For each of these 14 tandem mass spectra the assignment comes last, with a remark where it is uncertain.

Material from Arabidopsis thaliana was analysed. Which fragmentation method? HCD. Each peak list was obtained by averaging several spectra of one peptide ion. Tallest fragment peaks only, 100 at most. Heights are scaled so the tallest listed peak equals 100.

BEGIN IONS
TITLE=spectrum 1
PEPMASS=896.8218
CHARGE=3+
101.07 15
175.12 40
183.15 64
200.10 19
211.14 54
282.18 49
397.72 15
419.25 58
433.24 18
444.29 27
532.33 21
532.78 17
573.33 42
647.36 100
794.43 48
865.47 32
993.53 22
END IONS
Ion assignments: y1 = 175.12, y4 = 444.29, y5 = 573.33, b1 = 419.25, b2 = 532.33, b3 = 647.36, b4 = 794.43, b5 = 865.47, b6 = 993.53, int. LP-CO = 183.15, int. AQ = 200.10, int. LP = 211.14, int. PLA = 282.18, immonium Q = 101.07
Best match: (+304.21)-NIDFAQAAGLPLAIETADEGLVR
Probability: 0.90
Not ruled out: none
Elemental formula: C112[13C]7H194N31[15N]O38

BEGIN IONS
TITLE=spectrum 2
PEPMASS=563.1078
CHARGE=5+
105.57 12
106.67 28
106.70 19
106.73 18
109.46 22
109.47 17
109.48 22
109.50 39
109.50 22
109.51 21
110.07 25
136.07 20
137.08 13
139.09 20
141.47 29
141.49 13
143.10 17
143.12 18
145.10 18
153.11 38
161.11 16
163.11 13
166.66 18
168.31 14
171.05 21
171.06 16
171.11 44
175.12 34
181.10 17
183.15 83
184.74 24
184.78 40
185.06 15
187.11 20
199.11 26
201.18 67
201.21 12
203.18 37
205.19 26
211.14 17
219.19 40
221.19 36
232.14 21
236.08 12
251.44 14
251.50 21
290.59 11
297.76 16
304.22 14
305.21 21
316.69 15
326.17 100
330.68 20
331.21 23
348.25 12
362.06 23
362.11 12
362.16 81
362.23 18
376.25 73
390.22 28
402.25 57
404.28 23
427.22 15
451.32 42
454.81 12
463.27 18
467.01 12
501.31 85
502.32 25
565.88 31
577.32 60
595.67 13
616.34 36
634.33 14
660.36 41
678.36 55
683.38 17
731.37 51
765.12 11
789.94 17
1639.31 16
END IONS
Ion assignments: y1 = 175.12, y2 = 232.14, y3 = 331.21, y4 = 402.25, y5 = 501.31, y6 = 616.34, y7 = 731.37, y12++ = 789.94, b1 = 376.25, b2 = 463.27, b3 = 577.32, b4 = 678.36, b4-H2O = 660.36, a1 = 348.25, int. PLD = 326.17, int. TPLD = 427.22, cleaved tag = 305.21, y5 M+1 = 502.32
Best match: (+304.21)-ASNTFPTPLDVSNK(+304.21)DDVAVGR
Probability: 0.99
Not ruled out: none
Elemental formula: C108[13C]14H199N33[15N]2O40

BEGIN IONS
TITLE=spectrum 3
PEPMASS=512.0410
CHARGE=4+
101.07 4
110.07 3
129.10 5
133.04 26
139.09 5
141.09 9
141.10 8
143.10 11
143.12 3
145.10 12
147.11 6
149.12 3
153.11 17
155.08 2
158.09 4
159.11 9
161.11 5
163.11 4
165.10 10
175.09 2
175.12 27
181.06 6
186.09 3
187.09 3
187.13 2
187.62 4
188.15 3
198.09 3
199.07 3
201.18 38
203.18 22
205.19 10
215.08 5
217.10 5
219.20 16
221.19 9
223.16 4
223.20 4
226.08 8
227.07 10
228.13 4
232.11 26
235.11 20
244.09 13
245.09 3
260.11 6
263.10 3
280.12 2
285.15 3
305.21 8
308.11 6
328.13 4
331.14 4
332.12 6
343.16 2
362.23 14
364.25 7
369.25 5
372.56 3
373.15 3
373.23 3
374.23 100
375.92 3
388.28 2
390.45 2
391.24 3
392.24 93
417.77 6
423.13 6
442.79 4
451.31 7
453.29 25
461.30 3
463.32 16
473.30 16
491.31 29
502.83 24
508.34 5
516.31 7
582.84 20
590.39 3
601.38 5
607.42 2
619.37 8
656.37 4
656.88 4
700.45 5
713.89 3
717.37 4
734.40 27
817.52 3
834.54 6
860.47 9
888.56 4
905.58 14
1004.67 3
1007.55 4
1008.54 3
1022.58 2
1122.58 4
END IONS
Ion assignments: y1 = 175.12, y2 = 607.42, y4 = 834.54, y4++ = 417.77, y5 = 905.58, y5++ = 453.29, y6++ = 502.83, y7++ = 582.84, y8++ = 656.37, y9++ = 713.89, b1 = 392.24, b2 = 491.31, b3 = 619.37, b4 = 734.40, y1-NH3 = 158.09, y2-NH3 = 590.39, y4-NH3 = 817.52, y5-NH3 = 888.56, b2-H2O = 473.30, b4-NH3 = 717.37, a1 = 364.25, a2 = 463.32, int. VAN = 285.15, int. C(+57.02)VA = 331.14, int. VQD = 343.16, int. DFC(+57.02) = 423.13, immonium Q = 101.07, immonium C(cam) = 133.04, cleaved tag = 305.21, y8++ M+1 = 656.88
Best match: (+304.21)-SVQDFC(+57.02)VANLK(+304.21)R
Probability: 0.99
Not ruled out: none
Elemental formula: C75[13C]14H149N25[15N]2O25S

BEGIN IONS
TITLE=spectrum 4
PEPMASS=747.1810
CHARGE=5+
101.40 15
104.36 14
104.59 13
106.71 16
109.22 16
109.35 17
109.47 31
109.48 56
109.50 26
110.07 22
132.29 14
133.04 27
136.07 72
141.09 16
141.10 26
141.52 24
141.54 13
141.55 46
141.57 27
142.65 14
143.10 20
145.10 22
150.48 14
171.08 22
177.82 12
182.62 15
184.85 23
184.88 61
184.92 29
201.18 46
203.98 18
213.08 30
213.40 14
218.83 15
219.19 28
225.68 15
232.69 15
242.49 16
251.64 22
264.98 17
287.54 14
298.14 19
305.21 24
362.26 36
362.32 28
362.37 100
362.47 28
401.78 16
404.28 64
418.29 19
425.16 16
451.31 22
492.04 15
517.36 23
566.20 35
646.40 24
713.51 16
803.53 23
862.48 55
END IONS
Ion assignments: y4 = 803.53, b1 = 404.28, b2 = 517.36, b3 = 646.40, b5 = 862.48, immonium C(cam) = 133.04, immonium Y = 136.07, cleaved tag = 305.21
Best match: (+304.21)-VIETDPAEYC(+57.02)VVAPDTEIFC(+57.02)EGEPVK(+304.21)R
Probability: 0.60
Not ruled out: none

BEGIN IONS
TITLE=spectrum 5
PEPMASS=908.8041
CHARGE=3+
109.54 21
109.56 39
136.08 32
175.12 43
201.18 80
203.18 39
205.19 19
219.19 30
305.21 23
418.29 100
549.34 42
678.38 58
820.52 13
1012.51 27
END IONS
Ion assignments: y1 = 175.12, y4 = 820.52, b1 = 418.29, b2 = 549.34, b3 = 678.38, b6 = 1012.51, immonium Y = 136.08, cleaved tag = 305.21
Best match: (+304.21)-LMEYGNM(+15.99)LVM(+15.99)EQENVK(+304.21)R
Probability: 0.90
Not ruled out: none
Elemental formula: C102[13C]14H194N30[15N]2O36S3

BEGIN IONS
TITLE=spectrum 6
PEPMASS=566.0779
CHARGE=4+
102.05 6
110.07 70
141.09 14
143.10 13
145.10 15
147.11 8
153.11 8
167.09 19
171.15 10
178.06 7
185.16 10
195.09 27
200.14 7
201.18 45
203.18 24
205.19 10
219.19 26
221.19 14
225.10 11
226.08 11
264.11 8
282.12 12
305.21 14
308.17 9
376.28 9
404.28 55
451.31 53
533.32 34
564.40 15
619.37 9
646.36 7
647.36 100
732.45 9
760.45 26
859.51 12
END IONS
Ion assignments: y1 = 451.31, y2 = 564.40, b1 = 404.28, b2 = 533.32, b3 = 647.36, b4 = 760.45, b5 = 859.51, a1 = 376.28, a3 = 619.37, a4 = 732.45, int. GH-CO = 167.09, int. GH = 195.09, int. HS = 225.10, int. GHS-H2O = 264.11, int. GHS = 282.12, int. IGH = 308.17, immonium E = 102.05, immonium H = 110.07, cleaved tag = 305.21
Best match: (+304.21)-VENIVVIGHSAC(+57.02)GGIK(+304.21)
Probability: 0.90
Not ruled out: none
Elemental formula: C85[13C]14H169N27[15N]2O28S

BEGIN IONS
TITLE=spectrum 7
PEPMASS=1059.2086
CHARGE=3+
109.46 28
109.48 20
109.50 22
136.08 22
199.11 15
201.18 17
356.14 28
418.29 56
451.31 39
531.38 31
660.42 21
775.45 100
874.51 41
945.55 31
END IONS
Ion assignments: y1 = 451.31, b1 = 418.29, b2 = 531.38, b3 = 660.42, b4 = 775.45, b5 = 874.51, b6 = 945.55, int. TP = 199.11, int. PEE = 356.14, immonium Y = 136.08
Best match: (+304.21)-LLEDVANVDC(+57.02)SYNMTPEELNIK(+304.21)
Probability: 0.90
Not ruled out: none
Elemental formula: C123[13C]14H223N33[15N]2O46S2

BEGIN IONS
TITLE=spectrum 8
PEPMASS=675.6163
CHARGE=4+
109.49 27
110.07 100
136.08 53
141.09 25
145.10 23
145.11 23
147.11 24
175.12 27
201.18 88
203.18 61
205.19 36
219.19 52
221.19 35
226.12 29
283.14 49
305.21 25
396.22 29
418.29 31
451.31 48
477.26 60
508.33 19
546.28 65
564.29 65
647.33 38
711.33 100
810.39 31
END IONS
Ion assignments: y1 = 451.31, y2 = 508.33, b2 = 477.26, b3 = 564.29, b4 = 711.33, b5 = 810.39, b3-H2O = 546.28, b4-CH4SO = 647.33, int. PQ = 226.12, int. PQG = 283.14, int. PQGL = 396.22, immonium H = 110.07, cleaved tag = 305.21
Best match: (+304.21)-GDSM(+15.99)VFPQGLLHFQLNSGK(+304.21)
Probability: 0.90
Not ruled out: none
Elemental formula: C107[13C]14H191N31[15N]2O34S

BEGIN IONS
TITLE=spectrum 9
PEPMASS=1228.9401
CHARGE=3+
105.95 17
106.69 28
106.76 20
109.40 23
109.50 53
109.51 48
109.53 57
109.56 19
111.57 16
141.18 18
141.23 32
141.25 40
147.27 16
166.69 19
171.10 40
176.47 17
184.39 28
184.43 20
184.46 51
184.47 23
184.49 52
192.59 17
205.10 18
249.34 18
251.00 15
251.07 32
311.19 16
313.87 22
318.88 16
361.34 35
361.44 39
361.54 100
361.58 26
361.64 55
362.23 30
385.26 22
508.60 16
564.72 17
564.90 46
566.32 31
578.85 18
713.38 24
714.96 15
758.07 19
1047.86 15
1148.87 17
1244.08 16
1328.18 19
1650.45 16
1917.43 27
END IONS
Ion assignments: y3 = 385.26, b1 = 362.23, b3 = 566.32, b4 = 713.38
Best match: (+304.21)-GFGFVTMSTAAEVEAAAQQFNGYEFEGRPLR
Probability: 0.60
Not ruled out: none

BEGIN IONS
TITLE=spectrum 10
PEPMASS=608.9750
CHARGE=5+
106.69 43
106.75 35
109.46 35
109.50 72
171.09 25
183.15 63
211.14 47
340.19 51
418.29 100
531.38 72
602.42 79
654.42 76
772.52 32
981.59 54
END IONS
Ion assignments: y6 = 654.42, b1 = 418.29, b2 = 531.38, b3 = 602.42, b5 = 772.52, y9-CH4SO = 981.59, int. LP-CO = 183.15, int. LP = 211.14, int. LPE = 340.19
Best match: (+304.21)-LIALGLPEK(+304.21)PLELPM(+15.99)FPLVLGR
Probability: 0.60
Not ruled out: none

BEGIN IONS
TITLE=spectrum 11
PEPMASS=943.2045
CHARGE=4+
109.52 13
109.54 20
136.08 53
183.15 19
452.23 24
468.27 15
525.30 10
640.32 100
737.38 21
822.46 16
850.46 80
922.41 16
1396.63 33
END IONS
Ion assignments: y3 = 452.23, y7 = 922.41, y11 = 1396.63, b1 = 468.27, b2 = 525.30, b3 = 640.32, b4 = 737.38, b5 = 850.46, a5 = 822.46, immonium Y = 136.08
Best match: (+304.21)-YGDPLIYVTEN(+0.98)GFSTSGGPIPFTEAFHDYNR
Probability: 0.90
Not ruled out: none
Elemental formula: C166[13C]7H245N40[15N]O54

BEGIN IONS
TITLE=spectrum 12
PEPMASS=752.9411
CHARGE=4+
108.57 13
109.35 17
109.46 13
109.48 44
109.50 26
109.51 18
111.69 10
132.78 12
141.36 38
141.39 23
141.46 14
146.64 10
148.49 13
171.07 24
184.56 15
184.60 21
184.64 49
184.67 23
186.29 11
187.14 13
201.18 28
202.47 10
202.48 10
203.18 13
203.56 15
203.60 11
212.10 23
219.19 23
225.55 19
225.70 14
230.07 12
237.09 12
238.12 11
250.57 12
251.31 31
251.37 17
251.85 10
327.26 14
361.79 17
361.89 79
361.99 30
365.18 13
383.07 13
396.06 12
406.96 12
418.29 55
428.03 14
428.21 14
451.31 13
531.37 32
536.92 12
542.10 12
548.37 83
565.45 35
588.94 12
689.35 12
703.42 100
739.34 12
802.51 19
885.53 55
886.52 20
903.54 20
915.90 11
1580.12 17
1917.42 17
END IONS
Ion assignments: y1 = 451.31, y2 = 548.37, b1 = 418.29, b2 = 531.37, b4 = 703.42, b5 = 802.51, b6 = 903.54, b6-H2O = 885.53, int. N(+0.98)GG = 230.07, b6-H2O M+1 = 886.52
Best match: (+304.21)-LLGDVTIAN(+0.98)GGVMPNIHNLLLPK(+304.21)
Probability: 0.70
Not ruled out: (+304.21)-LLGDVTIANGGVMPN(+0.98)IHNLLLPK(+304.21) (0.10); (+304.21)-LLGDVTIANGGVMPNIHN(+0.98)LLLPK(+304.21) (0.05)
The peaks do not settle the modification site.

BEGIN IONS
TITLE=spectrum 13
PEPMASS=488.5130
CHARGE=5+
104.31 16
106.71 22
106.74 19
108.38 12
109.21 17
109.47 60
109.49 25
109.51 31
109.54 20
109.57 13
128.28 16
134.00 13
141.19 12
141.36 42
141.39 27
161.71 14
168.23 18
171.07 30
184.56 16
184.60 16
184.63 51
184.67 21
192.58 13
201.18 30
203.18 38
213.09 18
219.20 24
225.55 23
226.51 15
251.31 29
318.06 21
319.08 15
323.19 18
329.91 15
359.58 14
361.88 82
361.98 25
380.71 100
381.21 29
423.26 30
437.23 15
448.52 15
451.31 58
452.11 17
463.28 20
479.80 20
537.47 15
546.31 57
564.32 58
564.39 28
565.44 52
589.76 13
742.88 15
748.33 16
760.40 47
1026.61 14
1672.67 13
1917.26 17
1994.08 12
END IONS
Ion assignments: y1 = 451.31, y2 = 564.39, b2 = 463.28, b3 = 564.32, b3-H2O = 546.31
Best match: (+304.21)-TGTIPDK(+304.21)DILVLIK(+304.21)
Probability: 0.90
Not ruled out: none
Elemental formula: C91[13C]21H196N25[15N]3O30

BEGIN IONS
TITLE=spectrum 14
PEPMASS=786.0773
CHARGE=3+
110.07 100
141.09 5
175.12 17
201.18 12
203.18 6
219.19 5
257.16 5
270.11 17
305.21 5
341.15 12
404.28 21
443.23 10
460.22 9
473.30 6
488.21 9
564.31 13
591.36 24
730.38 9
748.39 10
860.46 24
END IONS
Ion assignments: y1 = 175.12, y5 = 591.36, y8 = 860.46, b1 = 404.28, b2 = 564.31, b4 = 748.39, b5++ = 443.23, y2-NH3 = 257.16, b4-H2O = 730.38, int. PGD = 270.11, int. PGDA = 341.15, int. PGDAF = 488.21, immonium H = 110.07, cleaved tag = 305.21
Best match: (+304.21)-VC(+57.02)PSHVLDFHPGDAFVVR
Probability: 0.90
Not ruled out: none
Elemental formula: C100[13C]7H162N29[15N]O28S